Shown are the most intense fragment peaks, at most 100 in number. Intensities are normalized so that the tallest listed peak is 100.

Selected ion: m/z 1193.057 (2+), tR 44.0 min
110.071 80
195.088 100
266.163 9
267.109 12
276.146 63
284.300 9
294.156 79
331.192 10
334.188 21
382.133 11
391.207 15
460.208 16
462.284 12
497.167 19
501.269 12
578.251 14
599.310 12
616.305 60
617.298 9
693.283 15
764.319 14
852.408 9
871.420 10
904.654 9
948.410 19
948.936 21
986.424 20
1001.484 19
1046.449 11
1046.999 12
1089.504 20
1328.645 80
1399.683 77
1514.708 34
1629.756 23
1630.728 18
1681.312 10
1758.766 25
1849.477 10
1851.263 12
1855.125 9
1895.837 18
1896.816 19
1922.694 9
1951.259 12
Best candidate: HGVPVHEDDAPAASLSADRPASAD
Match confidence: 99%
Formula: C99H153N31O38
Monoisotopic mass: 2384.0993 Da
Explained intensity: 75%
Cleavages seen: 12 of 23
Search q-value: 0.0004
Taxon: Haloferax volcanii
Residues the ladder does not order: H1-G2, P11-A13, S14-D18, P20-D24
What each peak is:
b2: 195.09
y14: 1328.65
imm(H): 110.07
b3: 294.16
y15: 1399.68
b3-H2O: 276.15
y6: 616.31
y16: 1514.71
y18: 1758.77
y17: 1629.76
PVH internal: 334.19
y11: 1089.50
b9: 986.42
HEDD internal: 497.17
y19++: 948.41
y19: 1895.84
y5: 460.21
PVHEDD internal: 693.28
b4: 391.21
HE internal: 267.11
HED internal: 382.13
b8: 871.42
a3: 266.16

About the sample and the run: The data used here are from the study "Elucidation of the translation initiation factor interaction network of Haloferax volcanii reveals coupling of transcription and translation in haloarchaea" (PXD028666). Sample species: Haloferax volcanii. Nickel-chelating Sepharose affinity eluates dialyzed, trypsin digested, C18 desalted; nanoLC on 50 cm C18 column, Orbitrap Velos Pro, data-dependent CID or HCD MS/MS; Proteome Discoverer SEQUEST search. Proteins were subjected to digestion with trypsin. Spectra from LTQ Orbitrap Velos, fragmentation method HCD.